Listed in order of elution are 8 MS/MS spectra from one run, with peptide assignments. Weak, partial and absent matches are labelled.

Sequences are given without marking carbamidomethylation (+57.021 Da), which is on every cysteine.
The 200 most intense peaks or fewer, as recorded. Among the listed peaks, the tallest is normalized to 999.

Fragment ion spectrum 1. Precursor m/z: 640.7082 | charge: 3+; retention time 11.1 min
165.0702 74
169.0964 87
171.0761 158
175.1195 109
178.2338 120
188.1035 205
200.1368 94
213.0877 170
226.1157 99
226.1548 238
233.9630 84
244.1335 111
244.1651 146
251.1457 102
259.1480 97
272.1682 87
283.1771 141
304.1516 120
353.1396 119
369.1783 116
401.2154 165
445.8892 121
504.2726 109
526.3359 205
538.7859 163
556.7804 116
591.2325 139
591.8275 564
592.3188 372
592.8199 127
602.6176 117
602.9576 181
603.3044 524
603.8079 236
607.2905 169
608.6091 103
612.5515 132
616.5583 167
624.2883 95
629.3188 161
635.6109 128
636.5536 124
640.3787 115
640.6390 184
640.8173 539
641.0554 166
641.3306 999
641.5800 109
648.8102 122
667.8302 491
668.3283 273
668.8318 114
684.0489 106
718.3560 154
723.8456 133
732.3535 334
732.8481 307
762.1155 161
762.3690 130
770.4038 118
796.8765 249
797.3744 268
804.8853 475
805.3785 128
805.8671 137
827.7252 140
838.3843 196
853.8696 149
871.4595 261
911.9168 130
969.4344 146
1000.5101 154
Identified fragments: nothing assigned
Interpretation: unidentified

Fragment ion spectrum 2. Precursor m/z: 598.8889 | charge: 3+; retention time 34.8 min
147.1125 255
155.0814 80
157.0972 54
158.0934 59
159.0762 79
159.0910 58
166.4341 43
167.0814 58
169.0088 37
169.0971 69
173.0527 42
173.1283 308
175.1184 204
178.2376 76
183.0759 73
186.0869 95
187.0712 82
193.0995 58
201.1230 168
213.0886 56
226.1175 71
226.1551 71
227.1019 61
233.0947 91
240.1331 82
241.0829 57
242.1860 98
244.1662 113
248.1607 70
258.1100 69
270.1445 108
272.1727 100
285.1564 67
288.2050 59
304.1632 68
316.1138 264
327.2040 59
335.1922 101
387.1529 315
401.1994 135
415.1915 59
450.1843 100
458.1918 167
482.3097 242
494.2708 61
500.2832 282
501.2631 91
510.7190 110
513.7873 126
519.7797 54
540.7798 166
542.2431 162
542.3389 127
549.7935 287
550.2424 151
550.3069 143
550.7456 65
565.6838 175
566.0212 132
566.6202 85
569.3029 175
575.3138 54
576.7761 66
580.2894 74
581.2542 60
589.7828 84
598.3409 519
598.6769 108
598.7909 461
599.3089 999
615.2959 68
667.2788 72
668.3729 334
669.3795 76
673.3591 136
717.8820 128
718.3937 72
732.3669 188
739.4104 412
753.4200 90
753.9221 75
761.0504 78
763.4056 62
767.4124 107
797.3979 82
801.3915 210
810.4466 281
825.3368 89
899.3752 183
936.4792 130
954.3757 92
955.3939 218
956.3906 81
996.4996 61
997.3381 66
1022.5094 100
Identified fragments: nothing assigned
Interpretation: no reliable match

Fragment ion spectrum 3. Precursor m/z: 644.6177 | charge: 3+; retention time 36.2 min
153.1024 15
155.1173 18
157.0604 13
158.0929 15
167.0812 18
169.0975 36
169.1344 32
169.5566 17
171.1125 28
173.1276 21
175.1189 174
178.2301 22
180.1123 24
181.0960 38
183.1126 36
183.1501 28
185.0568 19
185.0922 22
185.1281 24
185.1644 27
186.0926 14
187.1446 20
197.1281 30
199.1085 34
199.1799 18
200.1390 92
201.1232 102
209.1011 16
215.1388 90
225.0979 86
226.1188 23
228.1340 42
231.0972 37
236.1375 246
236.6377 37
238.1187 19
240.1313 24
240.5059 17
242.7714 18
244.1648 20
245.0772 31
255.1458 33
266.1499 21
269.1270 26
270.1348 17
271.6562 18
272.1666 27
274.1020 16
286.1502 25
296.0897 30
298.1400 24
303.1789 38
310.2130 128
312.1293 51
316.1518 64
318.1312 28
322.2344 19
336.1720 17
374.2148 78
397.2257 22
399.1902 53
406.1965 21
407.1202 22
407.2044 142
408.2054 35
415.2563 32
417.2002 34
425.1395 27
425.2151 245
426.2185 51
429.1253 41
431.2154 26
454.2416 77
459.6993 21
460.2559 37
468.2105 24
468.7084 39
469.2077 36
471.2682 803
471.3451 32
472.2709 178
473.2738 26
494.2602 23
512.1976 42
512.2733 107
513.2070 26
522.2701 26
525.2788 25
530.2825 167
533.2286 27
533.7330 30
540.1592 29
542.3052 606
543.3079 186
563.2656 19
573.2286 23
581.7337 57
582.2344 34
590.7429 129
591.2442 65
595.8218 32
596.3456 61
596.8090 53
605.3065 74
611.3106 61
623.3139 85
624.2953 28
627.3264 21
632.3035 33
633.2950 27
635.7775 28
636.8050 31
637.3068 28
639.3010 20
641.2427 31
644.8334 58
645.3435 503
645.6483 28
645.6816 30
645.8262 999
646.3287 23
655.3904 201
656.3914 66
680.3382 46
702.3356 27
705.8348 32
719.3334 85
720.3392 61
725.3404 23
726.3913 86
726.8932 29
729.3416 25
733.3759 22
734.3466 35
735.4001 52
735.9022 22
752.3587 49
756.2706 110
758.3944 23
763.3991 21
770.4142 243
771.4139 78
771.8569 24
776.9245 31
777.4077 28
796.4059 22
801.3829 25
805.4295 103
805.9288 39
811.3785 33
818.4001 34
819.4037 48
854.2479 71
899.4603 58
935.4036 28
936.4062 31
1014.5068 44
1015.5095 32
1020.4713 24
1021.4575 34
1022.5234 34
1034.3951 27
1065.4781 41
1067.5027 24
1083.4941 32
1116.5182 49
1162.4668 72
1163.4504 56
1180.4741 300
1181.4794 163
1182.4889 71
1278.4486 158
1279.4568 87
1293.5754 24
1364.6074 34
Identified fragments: nothing assigned
Interpretation: none found

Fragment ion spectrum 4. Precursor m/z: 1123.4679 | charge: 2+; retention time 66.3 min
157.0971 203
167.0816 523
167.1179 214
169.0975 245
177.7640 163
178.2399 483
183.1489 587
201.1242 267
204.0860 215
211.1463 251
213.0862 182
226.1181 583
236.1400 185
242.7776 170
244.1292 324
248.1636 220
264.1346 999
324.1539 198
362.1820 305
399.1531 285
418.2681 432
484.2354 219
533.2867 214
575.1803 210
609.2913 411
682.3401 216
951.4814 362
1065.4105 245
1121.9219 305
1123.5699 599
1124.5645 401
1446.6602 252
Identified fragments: nothing assigned
Interpretation: unknown

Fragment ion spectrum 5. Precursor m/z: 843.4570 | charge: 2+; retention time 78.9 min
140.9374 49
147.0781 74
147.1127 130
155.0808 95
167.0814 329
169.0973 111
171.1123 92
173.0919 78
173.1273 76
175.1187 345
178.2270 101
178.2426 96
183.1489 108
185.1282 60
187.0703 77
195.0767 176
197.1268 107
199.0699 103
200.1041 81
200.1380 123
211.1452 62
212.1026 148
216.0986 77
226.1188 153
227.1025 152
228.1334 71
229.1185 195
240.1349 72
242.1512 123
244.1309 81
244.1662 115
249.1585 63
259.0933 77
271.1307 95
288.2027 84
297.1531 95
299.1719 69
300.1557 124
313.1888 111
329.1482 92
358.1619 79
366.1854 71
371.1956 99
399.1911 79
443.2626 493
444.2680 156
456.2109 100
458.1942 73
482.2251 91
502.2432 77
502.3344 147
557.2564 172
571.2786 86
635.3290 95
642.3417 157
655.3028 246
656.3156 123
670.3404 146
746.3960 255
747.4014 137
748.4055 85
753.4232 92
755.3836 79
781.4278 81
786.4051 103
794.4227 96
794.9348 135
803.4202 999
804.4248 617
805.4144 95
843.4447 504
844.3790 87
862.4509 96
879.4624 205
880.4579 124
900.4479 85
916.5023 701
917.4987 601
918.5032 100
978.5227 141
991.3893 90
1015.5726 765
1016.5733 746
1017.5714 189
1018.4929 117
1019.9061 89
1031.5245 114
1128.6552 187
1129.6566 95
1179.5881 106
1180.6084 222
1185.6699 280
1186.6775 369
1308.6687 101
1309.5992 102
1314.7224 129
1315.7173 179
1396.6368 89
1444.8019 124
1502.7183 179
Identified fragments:
mz,ion
173.0919,a2+
175.1187,y1+
300.1557,b3+
371.1956,b4+
482.2251,b5-H2O+
571.2786,b6+
642.3417,b12++
670.3404,b7+
879.4624,b9-H2O+
880.4579,b9-H2O+ isotope
1186.6775,y10+
1315.7173,y11+
Interpretation: EAVAEAVRALLCIDR
Confidence: moderate
Other contenders: n/a

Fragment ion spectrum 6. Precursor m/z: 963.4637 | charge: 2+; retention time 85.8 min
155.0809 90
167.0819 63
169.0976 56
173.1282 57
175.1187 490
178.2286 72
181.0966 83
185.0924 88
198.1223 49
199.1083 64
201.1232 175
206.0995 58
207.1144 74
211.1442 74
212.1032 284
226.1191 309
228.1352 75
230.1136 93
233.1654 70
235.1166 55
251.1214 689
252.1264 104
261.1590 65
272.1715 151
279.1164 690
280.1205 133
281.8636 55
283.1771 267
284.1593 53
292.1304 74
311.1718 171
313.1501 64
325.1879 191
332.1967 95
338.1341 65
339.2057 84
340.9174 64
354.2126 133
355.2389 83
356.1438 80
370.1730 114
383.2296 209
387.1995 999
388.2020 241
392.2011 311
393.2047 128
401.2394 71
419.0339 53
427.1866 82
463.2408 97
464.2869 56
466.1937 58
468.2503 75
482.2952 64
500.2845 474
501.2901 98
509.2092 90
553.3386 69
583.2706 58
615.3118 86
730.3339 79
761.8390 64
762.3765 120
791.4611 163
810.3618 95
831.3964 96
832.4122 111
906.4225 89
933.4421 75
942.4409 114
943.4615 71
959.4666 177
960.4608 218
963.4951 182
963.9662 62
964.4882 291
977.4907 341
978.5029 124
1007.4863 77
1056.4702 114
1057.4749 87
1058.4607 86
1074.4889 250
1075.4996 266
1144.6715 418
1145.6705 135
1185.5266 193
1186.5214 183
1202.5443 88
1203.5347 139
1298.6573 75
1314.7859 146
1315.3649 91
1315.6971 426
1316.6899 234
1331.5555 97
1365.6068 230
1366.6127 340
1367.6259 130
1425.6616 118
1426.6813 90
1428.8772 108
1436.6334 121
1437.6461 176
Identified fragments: nothing assigned
Interpretation: no peptide assigned

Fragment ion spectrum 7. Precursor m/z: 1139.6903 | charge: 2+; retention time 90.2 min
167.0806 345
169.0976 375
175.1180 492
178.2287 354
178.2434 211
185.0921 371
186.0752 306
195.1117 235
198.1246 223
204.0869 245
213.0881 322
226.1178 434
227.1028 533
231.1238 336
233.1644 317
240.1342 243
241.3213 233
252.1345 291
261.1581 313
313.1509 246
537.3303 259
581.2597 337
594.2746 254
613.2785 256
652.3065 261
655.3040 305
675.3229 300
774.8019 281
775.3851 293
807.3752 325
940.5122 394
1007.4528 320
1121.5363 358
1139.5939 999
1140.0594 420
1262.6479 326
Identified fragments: nothing assigned
Interpretation: unassigned

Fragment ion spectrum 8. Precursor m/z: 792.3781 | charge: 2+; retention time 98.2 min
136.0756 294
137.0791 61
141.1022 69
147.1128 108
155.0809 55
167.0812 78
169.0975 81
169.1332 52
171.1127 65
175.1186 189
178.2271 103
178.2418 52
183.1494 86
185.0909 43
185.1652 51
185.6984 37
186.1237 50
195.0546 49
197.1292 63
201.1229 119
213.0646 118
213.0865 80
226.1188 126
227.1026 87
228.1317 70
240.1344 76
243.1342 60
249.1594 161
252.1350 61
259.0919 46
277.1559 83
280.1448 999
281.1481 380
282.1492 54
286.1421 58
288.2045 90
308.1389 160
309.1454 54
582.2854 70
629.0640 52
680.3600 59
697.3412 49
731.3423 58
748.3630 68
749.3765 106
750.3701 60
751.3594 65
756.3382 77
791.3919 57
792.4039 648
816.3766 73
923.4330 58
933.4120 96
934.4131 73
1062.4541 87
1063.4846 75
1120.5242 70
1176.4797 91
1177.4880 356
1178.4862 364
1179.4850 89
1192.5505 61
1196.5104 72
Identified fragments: nothing assigned
Interpretation: none found

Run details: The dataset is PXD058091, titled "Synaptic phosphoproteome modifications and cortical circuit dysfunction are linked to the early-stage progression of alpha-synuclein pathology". Organism: Mus musculus. Experimental condition: strain: C57; material: sensorimotor cortex homogenate; treatment: monomeric alpha-synuclein (control); time: 3 months post-injection; extract: phosphopeptide enrichment (PolyMAC). For digestion, trypsin was used. Acquisition details: instrument Orbitrap Fusion Lumos, fragmentation HCD.